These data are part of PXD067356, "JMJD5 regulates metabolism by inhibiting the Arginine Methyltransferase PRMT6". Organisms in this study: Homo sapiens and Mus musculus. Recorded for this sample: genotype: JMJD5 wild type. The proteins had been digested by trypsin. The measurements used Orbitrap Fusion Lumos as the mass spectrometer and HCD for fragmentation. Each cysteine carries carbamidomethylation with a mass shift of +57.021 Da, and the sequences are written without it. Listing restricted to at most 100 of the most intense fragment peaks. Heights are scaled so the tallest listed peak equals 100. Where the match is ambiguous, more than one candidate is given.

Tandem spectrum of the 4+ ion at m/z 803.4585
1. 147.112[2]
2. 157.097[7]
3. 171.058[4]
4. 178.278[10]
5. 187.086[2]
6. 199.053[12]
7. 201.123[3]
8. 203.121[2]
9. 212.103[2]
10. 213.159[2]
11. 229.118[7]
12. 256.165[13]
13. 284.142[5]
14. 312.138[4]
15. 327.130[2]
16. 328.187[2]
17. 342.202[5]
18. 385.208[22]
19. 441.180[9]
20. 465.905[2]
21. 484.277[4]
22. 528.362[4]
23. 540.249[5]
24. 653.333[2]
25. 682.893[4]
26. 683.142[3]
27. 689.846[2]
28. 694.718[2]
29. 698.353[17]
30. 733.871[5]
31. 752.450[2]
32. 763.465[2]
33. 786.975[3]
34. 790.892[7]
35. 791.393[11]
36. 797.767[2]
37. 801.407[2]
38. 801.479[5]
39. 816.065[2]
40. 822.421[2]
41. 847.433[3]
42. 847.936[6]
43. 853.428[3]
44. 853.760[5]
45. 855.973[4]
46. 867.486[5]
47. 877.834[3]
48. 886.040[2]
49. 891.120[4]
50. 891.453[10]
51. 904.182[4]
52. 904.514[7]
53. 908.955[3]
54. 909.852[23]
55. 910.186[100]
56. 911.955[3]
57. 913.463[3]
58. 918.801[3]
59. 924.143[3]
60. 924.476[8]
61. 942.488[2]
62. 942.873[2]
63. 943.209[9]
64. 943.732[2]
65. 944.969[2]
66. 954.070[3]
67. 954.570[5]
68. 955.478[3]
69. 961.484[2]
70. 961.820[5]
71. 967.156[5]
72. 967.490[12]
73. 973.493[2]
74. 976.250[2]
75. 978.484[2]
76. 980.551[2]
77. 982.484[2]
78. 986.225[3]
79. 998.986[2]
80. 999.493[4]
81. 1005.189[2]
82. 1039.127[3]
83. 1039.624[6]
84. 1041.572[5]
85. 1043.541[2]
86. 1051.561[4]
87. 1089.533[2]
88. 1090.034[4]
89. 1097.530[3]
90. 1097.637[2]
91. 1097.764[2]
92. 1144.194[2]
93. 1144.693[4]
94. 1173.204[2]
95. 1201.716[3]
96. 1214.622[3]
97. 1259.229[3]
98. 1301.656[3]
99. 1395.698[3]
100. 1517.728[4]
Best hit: [Carbamyl]-LVEVPNDGGPLGIHVVPFSARGGRTLGLLVK (low)
Precursor neutral mass: 3209.805 Da
Peak assignments: 147.112 is y1, 157.097 is b1, 256.165 is b2, 385.208 is b3, 484.277 is b4, 909.852 is y27^3+, 942.873 is y28^3+, 954.070 is y18^2+, 954.570 is y18^2+ M+1, 1039.127 is y20^2+, 1039.624 is y20^2+ M+1, 1144.194 is y22^2+, 1144.693 is y22^2+ M+1